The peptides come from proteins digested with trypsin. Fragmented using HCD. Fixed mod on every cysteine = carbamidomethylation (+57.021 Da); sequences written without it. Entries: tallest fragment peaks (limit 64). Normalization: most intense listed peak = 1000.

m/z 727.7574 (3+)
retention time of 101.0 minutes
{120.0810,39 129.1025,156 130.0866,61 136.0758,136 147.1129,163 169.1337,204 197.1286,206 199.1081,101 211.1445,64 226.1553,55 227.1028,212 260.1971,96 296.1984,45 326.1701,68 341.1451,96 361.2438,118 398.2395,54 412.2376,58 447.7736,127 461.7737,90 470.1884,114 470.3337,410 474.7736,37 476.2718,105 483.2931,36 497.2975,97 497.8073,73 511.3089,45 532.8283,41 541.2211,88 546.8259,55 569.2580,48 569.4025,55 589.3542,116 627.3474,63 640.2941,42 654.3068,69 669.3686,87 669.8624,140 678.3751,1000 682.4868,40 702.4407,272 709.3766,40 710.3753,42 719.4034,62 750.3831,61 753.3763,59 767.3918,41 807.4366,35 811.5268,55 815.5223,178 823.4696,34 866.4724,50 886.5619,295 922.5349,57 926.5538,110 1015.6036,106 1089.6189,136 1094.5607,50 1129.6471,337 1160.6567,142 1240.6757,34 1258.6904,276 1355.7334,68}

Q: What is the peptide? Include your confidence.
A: KPTDGKPVVVAYDELVPLIK [99%]

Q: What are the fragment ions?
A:
129.1025 → y1-H2O
130.0866 → y1-NH3
136.0758 → imm. Y
147.1129 → y1
226.1553 → b2
260.1971 → y2
296.1984 → PVV internal
412.2376 → b8^2
461.7737 → b9^2
470.3337 → y4
511.3089 → b10^2
546.8259 → b11^2
569.4025 → y5
627.3474 → b6
682.4868 → y6
811.5268 → y7
823.4696 → b8
922.5349 → b9
926.5538 → y8
1089.6189 → y9
1160.6567 → y10
Probable co-eluting peptide: VPENEAILLDTLK, charge 2, m/z 727.91; its peaks: b2 197.1286, b3 326.1701, y3 361.2438, y4 476.2718, b5 569.2580, y5 589.3542, b6 640.2941, y6 702.4407, b7 753.3763, y7 815.5223, y8 886.5619, y9 1015.6036, y10 1129.6471, y11 1258.6904